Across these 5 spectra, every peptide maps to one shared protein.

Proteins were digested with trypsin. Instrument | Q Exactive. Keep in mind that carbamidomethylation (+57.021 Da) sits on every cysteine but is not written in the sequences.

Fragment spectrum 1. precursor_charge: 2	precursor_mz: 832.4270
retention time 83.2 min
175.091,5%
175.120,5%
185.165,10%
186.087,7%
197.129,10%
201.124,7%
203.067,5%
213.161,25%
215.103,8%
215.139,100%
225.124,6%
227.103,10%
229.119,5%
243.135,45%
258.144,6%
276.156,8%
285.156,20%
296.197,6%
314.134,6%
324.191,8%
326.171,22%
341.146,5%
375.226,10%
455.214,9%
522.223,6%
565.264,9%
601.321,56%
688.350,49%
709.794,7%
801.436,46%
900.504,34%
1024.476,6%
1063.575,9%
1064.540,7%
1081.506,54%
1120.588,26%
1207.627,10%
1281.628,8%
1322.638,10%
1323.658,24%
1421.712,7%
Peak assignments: y(2) (276.156) | y(3) (375.226) | y(5) (601.321) | y(6) (688.350) | y(7) (801.436) | y(8) (900.504) | y(9) (1063.575) | y(10) (1120.588) | y(11) (1207.627) | y(12) (1322.638) | y(13) (1421.712) | b(2) (243.135) | y(2)-H2O (258.144) | b(2)-H2O (225.124) | b(3)-H2O (324.191) | a(2) (215.139) | IV-CO internal (185.165) | LS internal (201.124) | DS internal (203.067) | IV internal (213.161) | VD internal (215.103) | PE internal (227.103) | EV internal (229.119) | SPE internal (314.134) | PEV internal (326.171) | PEVE internal (455.214)
Possible identities:
1. EIVDSGYVLSPEVEK (99%)

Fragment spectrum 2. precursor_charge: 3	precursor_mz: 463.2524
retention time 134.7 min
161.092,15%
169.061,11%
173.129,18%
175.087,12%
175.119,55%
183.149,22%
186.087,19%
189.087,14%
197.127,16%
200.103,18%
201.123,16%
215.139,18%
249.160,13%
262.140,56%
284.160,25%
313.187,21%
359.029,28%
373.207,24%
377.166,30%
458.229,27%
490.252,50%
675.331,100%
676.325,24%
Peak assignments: y(2) (262.140) | y(3) (377.166) | y(4) (490.252) | y(6) (675.331) | b(2) (189.087) | b(4) (373.207) | b(3)-H2O (284.160) | a(2) (161.092) | GQ internal (186.087) | TI-H2O internal (197.127) | AQ internal (200.103) | TI internal (215.139) | IAQ internal (313.187)
Possible identities:
1. STIAQLVGQLDDK (99%)

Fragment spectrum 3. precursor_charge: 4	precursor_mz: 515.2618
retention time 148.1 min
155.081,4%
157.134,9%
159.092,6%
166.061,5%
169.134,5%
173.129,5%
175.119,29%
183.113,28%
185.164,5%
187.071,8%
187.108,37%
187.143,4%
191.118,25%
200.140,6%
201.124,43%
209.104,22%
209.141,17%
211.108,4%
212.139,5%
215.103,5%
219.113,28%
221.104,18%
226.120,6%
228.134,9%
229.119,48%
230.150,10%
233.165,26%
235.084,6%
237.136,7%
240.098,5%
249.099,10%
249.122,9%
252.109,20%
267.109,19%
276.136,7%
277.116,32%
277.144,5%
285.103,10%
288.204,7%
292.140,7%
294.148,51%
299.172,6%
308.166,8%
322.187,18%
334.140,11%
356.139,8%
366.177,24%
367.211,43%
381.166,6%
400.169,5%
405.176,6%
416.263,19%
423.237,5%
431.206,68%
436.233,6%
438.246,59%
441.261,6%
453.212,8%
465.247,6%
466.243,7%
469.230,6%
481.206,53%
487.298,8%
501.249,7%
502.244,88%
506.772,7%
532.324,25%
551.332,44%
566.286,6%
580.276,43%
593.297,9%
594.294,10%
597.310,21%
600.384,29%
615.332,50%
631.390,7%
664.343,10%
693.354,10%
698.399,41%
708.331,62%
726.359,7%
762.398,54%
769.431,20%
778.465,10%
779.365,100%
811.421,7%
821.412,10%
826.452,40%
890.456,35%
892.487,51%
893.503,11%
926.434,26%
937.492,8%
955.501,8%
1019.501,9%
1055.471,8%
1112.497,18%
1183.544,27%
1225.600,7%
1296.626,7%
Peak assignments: y(2) (294.148) | y(3) (431.206) | y(4) (502.244) | y(5) (615.332) | y(5)^2+ (308.166) | y(6) (762.398) | y(8) (890.456) | y(9) (1019.501) | b(2) (229.119) | b(5) (594.294) | b(6) (693.354) | b(7) (821.412) | b(11) (1225.600) | b(12) (1296.626) | y(2)-CH4SO (230.150) | y(2)-H2O (276.136) | y(3)-CH4SO (367.211) | y(4)-CH4SO (438.246) | y(5)-CH4SO (551.332) | y(6)-CH4SO (698.399) | y(7)-CH4SO (769.431) | y(8)-CH4SO (826.452) | y(9)-CH4SO (955.501) | y(9)-H2O^2+ (501.249) | b(2)-H2O (211.108) | a(2) (201.124) | VQA internal (299.172) | LAH internal (322.187) | FEG internal (334.140) | AHM[Oxidation] internal (356.139) | VEH internal (366.177) | AFEG internal (405.176) | HVQA internal (436.233) | VEHV internal (465.247) | DVEH internal (481.206)
Possible identities:
1. IDVEHVQAFEGAFLAHM[Oxidation]K (90%)

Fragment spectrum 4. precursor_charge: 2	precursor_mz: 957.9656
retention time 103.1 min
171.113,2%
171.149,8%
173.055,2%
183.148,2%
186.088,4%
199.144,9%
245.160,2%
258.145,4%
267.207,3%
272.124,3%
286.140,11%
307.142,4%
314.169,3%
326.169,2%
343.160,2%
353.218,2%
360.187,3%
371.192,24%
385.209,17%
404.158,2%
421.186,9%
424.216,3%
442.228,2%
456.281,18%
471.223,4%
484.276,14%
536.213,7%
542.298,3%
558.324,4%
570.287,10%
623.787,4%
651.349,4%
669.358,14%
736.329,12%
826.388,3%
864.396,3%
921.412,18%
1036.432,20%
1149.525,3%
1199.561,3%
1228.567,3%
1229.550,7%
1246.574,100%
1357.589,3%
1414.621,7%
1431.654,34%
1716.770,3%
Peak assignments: y(2) (307.142) | y(3) (421.186) | y(4) (536.213) | y(6) (736.329) | y(8) (864.396) | y(9) (921.412) | y(10) (1036.432) | y(11) (1149.525) | y(12) (1246.574) | y(12)^2+ (623.787) | y(14) (1431.654) | y(17) (1716.770) | b(2) (199.144) | b(3) (314.169) | b(4) (371.192) | b(5) (484.276) | b(7) (669.358) | y(3)-NH3 (404.158) | y(12)-H2O (1228.567) | y(12)-NH3 (1229.550) | y(13)-NH3 (1357.589) | y(14)-NH3 (1414.621) | b(7)-H2O (651.349) | a(2) (171.149) | a(5) (456.281) | GI internal (171.113) | DG internal (173.055) | GQ internal (186.088) | VDG internal (272.124) | DGI internal (286.140) | PID internal (326.169) | LDN internal (343.160) | VDGI internal (385.209)
Possible identities:
1. VVDGIGQPIDGGASLDNCK (99%)

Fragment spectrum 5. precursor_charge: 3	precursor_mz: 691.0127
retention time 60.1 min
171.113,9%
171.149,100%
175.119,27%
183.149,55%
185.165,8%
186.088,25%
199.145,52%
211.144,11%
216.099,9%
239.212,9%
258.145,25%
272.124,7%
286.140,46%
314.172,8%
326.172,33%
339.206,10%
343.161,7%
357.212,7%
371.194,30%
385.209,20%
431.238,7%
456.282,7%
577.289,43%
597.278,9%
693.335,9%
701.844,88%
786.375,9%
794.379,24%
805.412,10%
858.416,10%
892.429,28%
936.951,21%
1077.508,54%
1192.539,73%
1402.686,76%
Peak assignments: y(1) (175.119) | y(4) (577.289) | y(6) (805.412) | y(7) (892.429) | y(10) (1077.508) | y(11) (1192.539) | y(13) (1402.686) | y(13)^2+ (701.844) | y(15)^2+ (794.379) | y(18)^2+ (936.951) | b(2) (199.145) | b(3) (314.172) | b(4) (371.194) | y(13)-NH3^2+ (693.335) | a(2) (171.149) | GI internal (171.113) | PI-CO internal (183.149) | GQ internal (186.088) | PI internal (211.144) | GAS internal (216.099) | VDG internal (272.124) | DGI internal (286.140) | PID internal (326.172) | QPI internal (339.206) | LDN internal (343.161) | VDGI internal (385.209)
Possible identities:
1. VVDGIGQPIDGGASLDNCKR (99%)

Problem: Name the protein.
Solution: ATP synthase subunit alpha (atpA, B8C6C6, Thalassiosira pseudonana).

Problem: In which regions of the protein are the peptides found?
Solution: VVDGIGQPIDGGASLDNCK (144-162), VVDGIGQPIDGGASLDNCKR (144-163), STIAQLVGQLDDK (242-254), IDVEHVQAFEGAFLAHMK (487-504), EIVDSGYVLSPEVEK (513-527).

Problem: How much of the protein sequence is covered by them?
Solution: Out of 542 residues, 66; that is 12%.